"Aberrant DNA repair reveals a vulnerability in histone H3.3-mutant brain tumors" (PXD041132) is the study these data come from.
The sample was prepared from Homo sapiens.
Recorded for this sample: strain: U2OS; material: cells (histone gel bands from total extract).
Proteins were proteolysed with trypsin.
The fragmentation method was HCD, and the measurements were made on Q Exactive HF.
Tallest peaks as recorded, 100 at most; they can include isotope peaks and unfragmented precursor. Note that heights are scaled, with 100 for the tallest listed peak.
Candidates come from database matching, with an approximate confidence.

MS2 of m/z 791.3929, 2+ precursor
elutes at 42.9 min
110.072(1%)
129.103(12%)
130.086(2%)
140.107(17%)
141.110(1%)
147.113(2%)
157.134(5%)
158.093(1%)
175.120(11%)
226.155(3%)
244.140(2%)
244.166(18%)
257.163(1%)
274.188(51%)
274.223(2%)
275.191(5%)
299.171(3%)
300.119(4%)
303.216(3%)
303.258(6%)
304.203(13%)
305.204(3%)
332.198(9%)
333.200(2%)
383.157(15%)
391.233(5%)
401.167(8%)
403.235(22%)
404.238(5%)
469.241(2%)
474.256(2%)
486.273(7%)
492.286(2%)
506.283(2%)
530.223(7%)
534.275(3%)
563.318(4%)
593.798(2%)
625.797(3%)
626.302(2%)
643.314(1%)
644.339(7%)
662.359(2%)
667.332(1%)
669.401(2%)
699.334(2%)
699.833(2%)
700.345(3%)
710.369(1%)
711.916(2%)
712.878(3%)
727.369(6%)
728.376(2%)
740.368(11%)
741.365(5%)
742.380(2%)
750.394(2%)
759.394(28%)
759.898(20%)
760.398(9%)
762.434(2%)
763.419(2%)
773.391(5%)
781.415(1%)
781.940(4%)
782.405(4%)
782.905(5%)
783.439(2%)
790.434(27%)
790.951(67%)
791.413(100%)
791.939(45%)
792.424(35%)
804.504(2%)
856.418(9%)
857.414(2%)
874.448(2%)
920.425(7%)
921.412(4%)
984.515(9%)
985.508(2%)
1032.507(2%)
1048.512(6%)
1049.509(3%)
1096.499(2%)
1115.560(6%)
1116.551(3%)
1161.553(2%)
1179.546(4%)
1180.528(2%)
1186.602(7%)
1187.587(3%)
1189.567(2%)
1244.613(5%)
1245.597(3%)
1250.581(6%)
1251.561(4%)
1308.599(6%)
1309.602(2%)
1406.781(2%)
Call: K(+56.03)FAMKEM(+15.99)GTPDVR (90%)
Mods: propionylation on K1 and oxidation on M7 | Elemental formula: C68H112N18O21S2 | Error: +1.4 ppm | Cleavages seen: 9 of 12 | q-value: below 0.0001 | Protein's organism: Homo sapiens | Order not fixed by the main ion series: E6-M7, G8-T9, P10-D11
Interpreted peaks:
* 175.120 = y1
* 274.188 = y2
* 486.273 = y4
* 644.339 = y6
* 920.425 = y8
* 1048.512 = y9
* 1179.546 = y10
* 1250.581 = y11
* 625.797 = y11^2
* 699.334 = y12^2
* 332.198 = b2
* 403.235 = b3
* 534.275 = b4
* 1308.599 = b11
* 158.093 = y1-17
* 257.163 = y2-17
* 469.241 = y4-17
* 856.418 = y8-64
* 984.515 = y9-64
* 1115.560 = y10-64
* 1161.553 = y10-18
* 593.798 = y11-64^2
* 667.332 = y12-64^2
* 874.448 = b7-64
* 921.412 = b7-17
* 157.134 = a1
* 304.203 = a2
* 506.283 = a4
* 759.394 = precursor-64^2
* 275.191 = y2 isotope
* 305.204 = a2 isotope
* 333.200 = b2 isotope
* 404.238 = b3 isotope
* 626.302 = y11^2 isotope
* 699.833 = y12^2 isotope
* 759.898 = precursor-64^2 isotope
* 760.398 = precursor-64^2 2nd isotope
* 857.414 = y8-64 isotope
* 1049.509 = y9 isotope
* 1309.602 = b11 isotope